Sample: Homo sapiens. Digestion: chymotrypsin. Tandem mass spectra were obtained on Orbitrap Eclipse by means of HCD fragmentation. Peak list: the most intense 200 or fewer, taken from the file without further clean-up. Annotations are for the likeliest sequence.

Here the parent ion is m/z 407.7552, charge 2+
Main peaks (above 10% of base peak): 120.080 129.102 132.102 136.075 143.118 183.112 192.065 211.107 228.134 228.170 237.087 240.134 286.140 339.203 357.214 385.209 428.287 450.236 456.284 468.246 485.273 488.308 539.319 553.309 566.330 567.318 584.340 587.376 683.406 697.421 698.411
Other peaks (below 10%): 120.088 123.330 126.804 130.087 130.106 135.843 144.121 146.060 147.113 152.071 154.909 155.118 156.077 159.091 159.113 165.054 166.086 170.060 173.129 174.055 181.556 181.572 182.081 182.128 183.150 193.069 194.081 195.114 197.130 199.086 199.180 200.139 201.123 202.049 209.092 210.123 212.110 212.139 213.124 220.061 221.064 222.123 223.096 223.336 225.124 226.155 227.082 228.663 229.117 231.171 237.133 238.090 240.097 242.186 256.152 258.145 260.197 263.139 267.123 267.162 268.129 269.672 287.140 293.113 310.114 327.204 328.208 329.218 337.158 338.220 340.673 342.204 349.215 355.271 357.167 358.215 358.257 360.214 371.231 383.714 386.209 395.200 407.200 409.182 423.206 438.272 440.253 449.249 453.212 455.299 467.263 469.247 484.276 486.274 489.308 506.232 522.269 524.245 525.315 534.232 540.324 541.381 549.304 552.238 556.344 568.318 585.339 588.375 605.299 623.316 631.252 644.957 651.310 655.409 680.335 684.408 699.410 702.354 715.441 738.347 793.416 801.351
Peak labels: 132.102: y1 | 200.139: a2 | 210.123: b2-H2O | 211.107: b2-NH3 | 212.110: b2-NH3 iso1 | 228.134: b2 | 231.171: y2 | 327.204: b3 | 339.203: internal VKE-H2O | 342.204: b6++ | 349.215: y6-H2O++ | 357.214: internal VKE | 358.215: internal VKE iso1 | 360.214: y3 | 438.272: b4-NH3 | 455.299: b4 | 456.284: internal VKEV | 485.273: internal QVKE | 486.274: internal QVKE iso1 | 488.308: y4 | 489.308: y4 iso1 | 556.344: a5 | 566.330: b5-H2O | 567.318: b5-NH3 | 568.318: b5-NH3 iso1 | 584.340: b5 | 585.339: b5 iso1 | 587.376: y5 | 588.375: y5 iso1 | 683.406: b6 | 684.408: b6 iso1 | 697.421: y6-H2O | 698.411: y6-NH3 | 699.410: y6-NH3 iso1 | 715.441: y6
Shortlist:
* VQVKEVL	99%
Elemental formula: C37H67N9O11
Precursor error: -0.2 ppm
Bond coverage: 6 of 6
From protein: Serine/threonine-protein phosphatase 5 (PPP5C, P53041)
Residues: 214-220
Species: Homo sapiens
Order not fixed by the main ion series: none